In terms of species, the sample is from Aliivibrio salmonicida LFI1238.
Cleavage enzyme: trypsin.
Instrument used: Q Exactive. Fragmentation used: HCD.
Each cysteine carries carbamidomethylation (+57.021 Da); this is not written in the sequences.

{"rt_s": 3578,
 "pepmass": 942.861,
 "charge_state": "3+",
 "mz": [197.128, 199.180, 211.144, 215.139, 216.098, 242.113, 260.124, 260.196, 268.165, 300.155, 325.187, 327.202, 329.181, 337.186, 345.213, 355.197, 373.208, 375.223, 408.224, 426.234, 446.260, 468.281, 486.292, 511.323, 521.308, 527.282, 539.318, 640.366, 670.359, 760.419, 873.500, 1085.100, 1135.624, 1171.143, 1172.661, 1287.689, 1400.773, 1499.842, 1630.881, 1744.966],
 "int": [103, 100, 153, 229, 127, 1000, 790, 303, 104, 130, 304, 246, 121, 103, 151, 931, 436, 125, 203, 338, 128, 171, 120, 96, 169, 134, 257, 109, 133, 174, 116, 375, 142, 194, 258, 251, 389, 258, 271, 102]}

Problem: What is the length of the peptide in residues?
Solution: 27 residues long.

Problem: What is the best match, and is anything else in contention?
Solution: SATLIATPLNTLMVLDNGKINSLADLK
How sure: 99%

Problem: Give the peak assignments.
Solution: 197.128 -> internal TL-H2O | 211.144 -> internal PL | 215.139 -> internal TL | 216.098 -> internal NT | 242.113 -> b3-H2O | 260.124 -> b3 | 260.196 -> y2 | 300.155 -> internal LAD | 325.187 -> internal PLN | 329.181 -> internal LNT | 345.213 -> a4 | 355.197 -> b4-H2O | 373.208 -> b4 | 375.223 -> y3 | 426.234 -> internal TPLN | 446.260 -> y4 | 468.281 -> b5-H2O | 486.292 -> b5 | 539.318 -> b6-H2O | 640.366 -> b7-H2O | 670.359 -> internal PLNTLM | 760.419 -> y7 | 873.500 -> y8 | 1085.100 -> y20++ | 1135.624 -> y21++ | 1171.143 -> y22++ | 1172.661 -> y11 | 1287.689 -> y12 | 1400.773 -> y13 | 1499.842 -> y14 | 1630.881 -> y15

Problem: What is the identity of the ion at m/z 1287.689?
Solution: m/z: 1287.689 | Ion: y12 | Description: the last 12 residues (DNGKINSLADLK), charge 1+

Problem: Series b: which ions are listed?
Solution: b3, b4 and b5.